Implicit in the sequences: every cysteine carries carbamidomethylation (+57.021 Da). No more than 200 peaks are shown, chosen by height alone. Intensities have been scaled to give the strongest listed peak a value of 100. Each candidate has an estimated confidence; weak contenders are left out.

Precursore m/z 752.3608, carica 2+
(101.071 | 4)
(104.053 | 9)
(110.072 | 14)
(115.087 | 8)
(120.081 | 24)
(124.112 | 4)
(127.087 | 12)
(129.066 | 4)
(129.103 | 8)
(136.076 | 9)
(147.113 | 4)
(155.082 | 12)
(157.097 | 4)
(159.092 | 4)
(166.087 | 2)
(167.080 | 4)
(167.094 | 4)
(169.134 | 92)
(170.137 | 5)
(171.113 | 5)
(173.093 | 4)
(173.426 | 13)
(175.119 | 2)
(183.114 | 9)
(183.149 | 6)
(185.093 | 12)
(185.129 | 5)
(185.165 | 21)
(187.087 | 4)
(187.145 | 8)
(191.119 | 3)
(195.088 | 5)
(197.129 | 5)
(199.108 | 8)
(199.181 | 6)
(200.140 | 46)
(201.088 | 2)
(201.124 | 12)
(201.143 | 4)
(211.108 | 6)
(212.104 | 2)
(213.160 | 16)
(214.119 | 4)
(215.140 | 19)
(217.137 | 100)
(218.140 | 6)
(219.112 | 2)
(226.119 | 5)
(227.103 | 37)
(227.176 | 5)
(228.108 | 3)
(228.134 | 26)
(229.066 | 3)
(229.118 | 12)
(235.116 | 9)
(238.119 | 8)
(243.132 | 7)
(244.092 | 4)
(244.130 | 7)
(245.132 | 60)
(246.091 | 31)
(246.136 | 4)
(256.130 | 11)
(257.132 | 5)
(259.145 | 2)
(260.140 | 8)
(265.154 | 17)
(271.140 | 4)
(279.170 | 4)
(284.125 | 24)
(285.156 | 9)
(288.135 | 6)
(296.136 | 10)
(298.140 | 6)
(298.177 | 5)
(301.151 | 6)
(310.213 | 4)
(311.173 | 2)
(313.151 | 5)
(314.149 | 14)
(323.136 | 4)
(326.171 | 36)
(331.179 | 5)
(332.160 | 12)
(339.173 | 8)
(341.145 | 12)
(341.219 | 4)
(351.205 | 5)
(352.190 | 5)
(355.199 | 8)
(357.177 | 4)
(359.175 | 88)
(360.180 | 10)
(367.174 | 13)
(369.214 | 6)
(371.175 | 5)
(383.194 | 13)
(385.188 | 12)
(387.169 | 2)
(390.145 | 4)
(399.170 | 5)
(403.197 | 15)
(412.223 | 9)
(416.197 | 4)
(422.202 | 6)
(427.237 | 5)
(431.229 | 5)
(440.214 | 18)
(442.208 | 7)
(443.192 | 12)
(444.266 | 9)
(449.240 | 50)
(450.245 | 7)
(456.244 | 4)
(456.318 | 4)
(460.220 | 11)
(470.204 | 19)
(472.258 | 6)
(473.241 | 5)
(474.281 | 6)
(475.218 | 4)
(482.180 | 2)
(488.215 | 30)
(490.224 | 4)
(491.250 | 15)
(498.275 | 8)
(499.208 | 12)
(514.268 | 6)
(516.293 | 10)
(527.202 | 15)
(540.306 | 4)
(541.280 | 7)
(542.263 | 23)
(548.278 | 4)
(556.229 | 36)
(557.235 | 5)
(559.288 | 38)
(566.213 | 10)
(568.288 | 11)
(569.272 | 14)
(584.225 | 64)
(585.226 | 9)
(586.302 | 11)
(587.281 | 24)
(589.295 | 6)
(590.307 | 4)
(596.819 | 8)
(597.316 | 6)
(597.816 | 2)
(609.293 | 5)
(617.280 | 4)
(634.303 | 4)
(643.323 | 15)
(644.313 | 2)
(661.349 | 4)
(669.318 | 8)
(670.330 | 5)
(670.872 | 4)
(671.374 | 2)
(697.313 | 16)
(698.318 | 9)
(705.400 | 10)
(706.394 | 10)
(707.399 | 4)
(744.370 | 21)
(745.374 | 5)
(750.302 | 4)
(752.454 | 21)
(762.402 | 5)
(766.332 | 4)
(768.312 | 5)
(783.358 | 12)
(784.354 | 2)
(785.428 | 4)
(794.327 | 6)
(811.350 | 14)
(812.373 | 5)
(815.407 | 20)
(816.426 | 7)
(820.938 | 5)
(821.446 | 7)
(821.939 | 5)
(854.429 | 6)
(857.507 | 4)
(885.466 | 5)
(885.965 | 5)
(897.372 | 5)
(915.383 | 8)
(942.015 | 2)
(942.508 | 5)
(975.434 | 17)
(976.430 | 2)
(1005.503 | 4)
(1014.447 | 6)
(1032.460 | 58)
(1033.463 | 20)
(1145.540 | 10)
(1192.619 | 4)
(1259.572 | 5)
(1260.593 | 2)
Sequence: LMNLGCATGHPSFV, 0.99
Modified residues: only the fixed ones; Molecular formula: C65H102N18O19S2; Calculated monoisotopic mass: 1502.7010 Da; Backbone bonds with an ion: 11 of 13; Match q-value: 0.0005; Specificity: one end was not made by the enzyme
Labelled peaks:
- imm(M), 104.05
- imm(H), 110.07
- imm(F), 120.08
- a(2), 217.14
- a(2) iso1, 218.14
- b(2), 245.13
- b(2) iso1, 246.14
- y(2), 265.15
- internal NLG, 285.16
- internal TGH, 296.14
- internal PSF-H2O, 314.15
- a(3), 331.18
- internal PSF, 332.16
- y(3), 352.19
- b(3), 359.18
- b(3) iso1, 360.18
- internal ATGH, 367.17
- internal GCAT, 390.15
- internal MNLG, 416.20
- y(4)-H2O, 431.23
- a(4), 444.27
- y(4), 449.24
- y(4) iso1, 450.25
- b(4), 472.26
- y(9)++, 488.22
- y(5)-H2O, 568.29
- y(5), 586.30
- y(6), 643.32
- y(7), 744.37
- y(7) iso1, 745.37
- y(8), 815.41
- y(9), 975.43
- y(9) iso1, 976.43
- y(10)-H2O, 1014.45
- y(10), 1032.46
- y(10) iso1, 1033.46
- y(11), 1145.54
- y(12), 1259.57

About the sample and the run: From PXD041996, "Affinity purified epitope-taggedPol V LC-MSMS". Sample origin: Arabidopsis thaliana. Experimental condition: strain: T87 cell line; material: cultured cells; genotype: stably expressing 3xFLAG-10xHis-NRPE1 and GFP; extract: anti-FLAG affinity purified Pol V complex; medium: JPL3 medium. The protease here was trypsin. Spectra were acquired by HCD fragmentation; the instrument was Q Exactive.